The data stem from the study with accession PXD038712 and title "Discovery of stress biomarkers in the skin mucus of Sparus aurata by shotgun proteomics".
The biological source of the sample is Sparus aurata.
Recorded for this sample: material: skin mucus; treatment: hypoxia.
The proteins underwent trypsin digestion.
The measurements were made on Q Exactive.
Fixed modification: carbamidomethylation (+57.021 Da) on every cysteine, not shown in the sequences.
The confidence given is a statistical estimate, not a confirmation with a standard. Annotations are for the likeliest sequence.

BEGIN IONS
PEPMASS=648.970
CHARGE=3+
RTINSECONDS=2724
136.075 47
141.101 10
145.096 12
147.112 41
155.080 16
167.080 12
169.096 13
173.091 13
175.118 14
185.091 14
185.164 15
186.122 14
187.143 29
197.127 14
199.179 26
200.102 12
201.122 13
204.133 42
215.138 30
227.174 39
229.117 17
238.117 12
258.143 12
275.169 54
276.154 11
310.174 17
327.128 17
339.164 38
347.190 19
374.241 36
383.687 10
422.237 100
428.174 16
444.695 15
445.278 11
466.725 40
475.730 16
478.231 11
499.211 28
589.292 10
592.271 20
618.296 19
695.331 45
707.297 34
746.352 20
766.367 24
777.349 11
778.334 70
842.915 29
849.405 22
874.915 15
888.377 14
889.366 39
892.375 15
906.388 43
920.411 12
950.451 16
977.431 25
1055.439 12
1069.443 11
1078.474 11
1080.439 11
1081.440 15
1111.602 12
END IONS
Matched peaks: y1 +K = 147.112; y2 +E = 276.154; y3 +A = 347.190; y4 +M = 478.231; y5 +N = 592.271; y6 +D = 707.297; y7 +A = 778.334; y8 +Q = 906.388; y9 +A = 977.431; y10 +T = 1078.474; b2 +AP = 169.096; b5 +NDT = 499.211; b7 +PV = 695.331; b8 +A = 766.367; y2-H2O = 258.143; y8-H2O = 888.377; y8-NH3 = 889.366; y8-H2O²⁺ = 444.695; b9-H2O = 849.405; b10-H2O = 950.451; a2 = 141.101; PND internal = 327.128; PNDT internal = 428.174
Possible identities:
1) APNDTPVATTAQADNMAEK	secure
Modifications: none
Calculated monoisotopic mass: 1943.8895 Da
Share of listed intensity explained: 38%
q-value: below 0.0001
Source protein: Beta/gamma crystallin 'Greek key' domain-containing protein (A0A671WJC7)
Location: 535-553
Taxon: Sparus aurata
Observed mass: 1943.888 Da